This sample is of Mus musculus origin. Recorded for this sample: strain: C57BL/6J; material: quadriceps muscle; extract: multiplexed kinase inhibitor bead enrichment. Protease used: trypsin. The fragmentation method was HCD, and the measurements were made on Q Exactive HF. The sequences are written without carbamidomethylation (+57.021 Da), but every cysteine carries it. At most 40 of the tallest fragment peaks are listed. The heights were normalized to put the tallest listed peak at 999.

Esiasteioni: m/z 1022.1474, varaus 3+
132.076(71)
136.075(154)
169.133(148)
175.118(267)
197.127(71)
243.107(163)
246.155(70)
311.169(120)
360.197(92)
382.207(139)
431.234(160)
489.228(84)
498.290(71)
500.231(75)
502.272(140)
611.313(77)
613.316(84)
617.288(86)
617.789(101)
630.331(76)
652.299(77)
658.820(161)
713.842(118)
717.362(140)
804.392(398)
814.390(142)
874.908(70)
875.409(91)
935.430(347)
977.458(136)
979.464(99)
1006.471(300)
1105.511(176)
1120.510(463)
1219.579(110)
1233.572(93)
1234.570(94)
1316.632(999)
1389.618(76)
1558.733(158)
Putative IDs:
1. IPSTVDSNYQQSSVNQPVNAMSSQAANAR, 99%
Mods: none; Chemical formula: C125H202N40O48S; Error: -3.7 ppm; Share of listed intensity explained: 88%; Backbone bonds with an ion: 20 of 28; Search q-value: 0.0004; Source protein: Myotilin (Myot, Q9JIF9); Protein positions: 111-139; Organism: Mus musculus; Order not fixed by the main ion series: I1-V5, S7-N8, S12-V14, N15-Q16
Assigned peaks: [(175.118, "y1"), (246.155, "y2"), (360.197, "y3"), (431.234, "y4"), (502.272, "y5"), (630.331, "y6"), (717.362, "y7"), (804.392, "y8"), (935.430, "y9"), (1006.471, "y10"), (1120.510, "y11"), (1219.579, "y12"), (1316.632, "y13"), (658.820, "y13^2+"), (1558.733, "y15"), (498.290, "b5"), (613.316, "b6"), (814.390, "b8"), (977.458, "b9"), (1105.511, "b10"), (1233.572, "b11"), (713.842, "y14-18^2+"), (1389.618, "b13-18"), (169.133, "internal PV-28"), (197.127, "internal PV"), (243.107, "internal NQ"), (311.169, "internal PVN"), (382.207, "internal PVNA"), (500.231, "internal PSTVD"), (136.075, "imm. Y"), (1234.570, "b11 isotope")]